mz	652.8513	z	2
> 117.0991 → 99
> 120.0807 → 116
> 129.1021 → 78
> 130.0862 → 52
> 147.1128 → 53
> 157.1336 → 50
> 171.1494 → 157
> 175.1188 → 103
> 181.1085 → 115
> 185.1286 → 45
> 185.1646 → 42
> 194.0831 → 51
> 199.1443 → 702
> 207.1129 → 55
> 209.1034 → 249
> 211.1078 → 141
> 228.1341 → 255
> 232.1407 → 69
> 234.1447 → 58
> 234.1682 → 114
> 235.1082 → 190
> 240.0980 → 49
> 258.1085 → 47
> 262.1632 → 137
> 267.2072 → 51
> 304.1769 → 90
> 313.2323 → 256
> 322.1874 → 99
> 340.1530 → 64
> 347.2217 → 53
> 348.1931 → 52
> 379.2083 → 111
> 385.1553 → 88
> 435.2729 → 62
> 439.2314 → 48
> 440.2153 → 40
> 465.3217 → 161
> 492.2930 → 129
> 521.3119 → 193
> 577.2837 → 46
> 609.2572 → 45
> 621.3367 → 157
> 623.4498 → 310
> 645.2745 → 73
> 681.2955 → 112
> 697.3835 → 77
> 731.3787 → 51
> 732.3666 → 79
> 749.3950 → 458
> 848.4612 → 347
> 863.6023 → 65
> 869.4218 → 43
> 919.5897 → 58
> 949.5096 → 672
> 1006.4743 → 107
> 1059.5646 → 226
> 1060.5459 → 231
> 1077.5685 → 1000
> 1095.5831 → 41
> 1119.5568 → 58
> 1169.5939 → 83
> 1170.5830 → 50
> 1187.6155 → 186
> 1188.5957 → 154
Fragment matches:
- 175.12: y1 +R
- 232.14: y2 +G
- 379.21: y3 +F
- 492.29: y4 +L
- 621.34: y5 +E
- 749.40: y6 +Q
- 848.46: y7 +V
- 949.51: y8 +T
- 1077.57: y9 +Q
- 228.13: b2 +VQ
- 731.38: y6-H2O
- 732.37: y6-NH3
- 1059.56: y9-H2O
- 1060.55: y9-NH3
- 1187.62: y10-H2O
- 1188.60: y10-NH3
- 211.11: b2-NH3
- 439.23: b4-H2O
- 440.22: b4-NH3
- 240.10: internal QE-H2O
- 258.11: internal QE
- 120.08: immonium F
Suggested sequence: VQQTVQELFGR (confident)
Formula: C57H93N17O18
Monoisotopic mass: 1303.6884 Da
Matched intensity: 50%
Bonds covered: 9 of 10
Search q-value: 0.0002
Protein match: Heat shock 70 kDa protein cognate 5 (g.26036, A0A1B6FSQ0)
Measured neutral mass: 1303.688 Da

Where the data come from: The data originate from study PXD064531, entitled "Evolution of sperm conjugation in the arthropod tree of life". Sample details: organism: Cuerna striata; material: spermatostyles (pooled from several males); extract: SDS-PAGE gel slice, in-gel tryptic digest; fraction: gel slice 3. Digestion protease: trypsin. The peptides were measured on Orbitrap Fusion Lumos.